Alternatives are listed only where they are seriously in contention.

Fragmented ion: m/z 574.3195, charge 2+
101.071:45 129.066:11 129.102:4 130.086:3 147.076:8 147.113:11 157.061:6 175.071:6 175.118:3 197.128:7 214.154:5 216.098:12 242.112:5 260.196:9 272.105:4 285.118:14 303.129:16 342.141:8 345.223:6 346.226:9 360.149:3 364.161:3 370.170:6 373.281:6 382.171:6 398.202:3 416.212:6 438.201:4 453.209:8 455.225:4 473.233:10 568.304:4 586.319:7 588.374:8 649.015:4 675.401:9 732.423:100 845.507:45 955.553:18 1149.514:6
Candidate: SSQIGSSQLLK
Confidence in the match: 99%
Calculated mass: 1146.6245 Da | Share of listed intensity explained: 77% | Neutral mass: 1146.624 Da | Order not fixed by the main ion series: S7-Q8
Fragment ions:
101.071 45 Q immonium
129.066 11 ?
129.102 4 y1-H2O
130.086 3 y1-NH3
147.076 8 a2
147.113 11 y1
157.061 6 b2-H2O
175.071 6 b2
175.118 3 ?
197.128 7 ?
214.154 5 ?
216.098 12 int. SQ
242.112 5 ?
260.196 9 y2
272.105 4 ?
285.118 14 b3-H2O
303.129 16 b3
342.141 8 ?
345.223 6 ?
346.226 9 ?
360.149 3 int. GSSQ
364.161 3 ?
370.170 6 ?
373.281 6 y3
382.171 6 ?
398.202 3 b4-H2O
416.212 6 b4
438.201 4 ?
453.209 8 ?
455.225 4 b5-H2O
473.233 10 b5
568.304 4 ?
586.319 7 ?
588.374 8 y5
649.015 4 ?
675.401 9 y6
732.423 100 y7
845.507 45 y8
955.553 18 y9-H2O
1149.514 6 ?

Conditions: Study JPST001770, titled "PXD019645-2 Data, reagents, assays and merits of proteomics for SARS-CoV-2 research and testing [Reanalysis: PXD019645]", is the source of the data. Peptides were produced with trypsin as the protease. The measurements were made on Orbitrap Fusion Lumos.